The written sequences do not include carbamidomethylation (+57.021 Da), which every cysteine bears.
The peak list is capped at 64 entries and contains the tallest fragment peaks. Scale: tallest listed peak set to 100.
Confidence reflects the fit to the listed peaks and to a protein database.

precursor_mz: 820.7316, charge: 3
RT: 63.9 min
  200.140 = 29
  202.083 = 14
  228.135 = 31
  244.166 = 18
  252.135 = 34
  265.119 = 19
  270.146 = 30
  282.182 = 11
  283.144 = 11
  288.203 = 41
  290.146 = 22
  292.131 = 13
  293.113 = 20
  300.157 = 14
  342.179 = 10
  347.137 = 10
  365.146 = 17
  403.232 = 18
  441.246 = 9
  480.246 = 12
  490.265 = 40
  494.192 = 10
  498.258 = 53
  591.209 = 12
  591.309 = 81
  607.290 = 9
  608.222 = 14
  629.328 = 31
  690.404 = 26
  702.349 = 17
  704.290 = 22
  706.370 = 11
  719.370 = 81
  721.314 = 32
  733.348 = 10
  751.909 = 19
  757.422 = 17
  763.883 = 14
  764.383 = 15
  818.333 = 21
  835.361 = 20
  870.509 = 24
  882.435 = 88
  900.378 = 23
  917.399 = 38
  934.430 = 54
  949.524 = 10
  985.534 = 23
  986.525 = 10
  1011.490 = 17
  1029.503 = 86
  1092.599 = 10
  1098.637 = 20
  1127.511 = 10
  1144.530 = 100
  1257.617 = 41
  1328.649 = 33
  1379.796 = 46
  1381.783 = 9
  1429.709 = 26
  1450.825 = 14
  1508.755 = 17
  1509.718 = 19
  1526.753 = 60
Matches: {"NSYENLNVPTALDFYQTSLRD": "confident"}
Modified residues: none
Precursor mass error: +5.1 ppm
Bond coverage: 17 of 20
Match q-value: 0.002
Protein match: Arylphorin-like (LOC113516215, A0ABM3N0F0)
Species: Galleria mellonella
Residues whose order the peaks leave open: N1-S2, N5-L6, R20-D21
Interpreted peaks: 200.140 = int. NL-CO | 202.083 = b_2 | 228.135 = int. NL | 252.135 = int. PTA-H2O | 265.119 = int. YE-CO | 270.146 = int. PTA | 290.146 = y_2 | 292.131 = int. YQ | 293.113 = int. YE | 300.157 = int. ALD | 342.179 = int. NLN | 347.137 = b_3-H2O | 365.146 = b_3 | 403.232 = y_3 | 441.246 = int. NLNV | 490.265 = y_4 | 494.192 = b_4 | 498.258 = int. PTALD | 591.209 = b_5-NH3 | 591.309 = y_5 | 702.349 = y_6-NH3 | 704.290 = b_6-NH3 | 719.370 = y_6 | 721.314 = b_6 | 763.883 = y_13(2+) | 764.383 = y_13(2+) iso1 | 818.333 = b_7-NH3 | 835.361 = b_7 | 882.435 = y_7 | 917.399 = b_8-NH3 | 934.430 = b_8 | 1011.490 = y_8-H2O | 1029.503 = y_8 | 1127.511 = y_9-NH3 | 1144.530 = y_9 | 1257.617 = y_10 | 1328.649 = y_11 | 1429.709 = y_12 | 1508.755 = y_13-H2O | 1509.718 = y_13-NH3 | 1526.753 = y_13

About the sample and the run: The sample was taken from Galleria mellonella. Sample conditions: material: saliva; time: larva; medium: beeswax. Digest: trypsin. The instrument used was Q Exactive HF.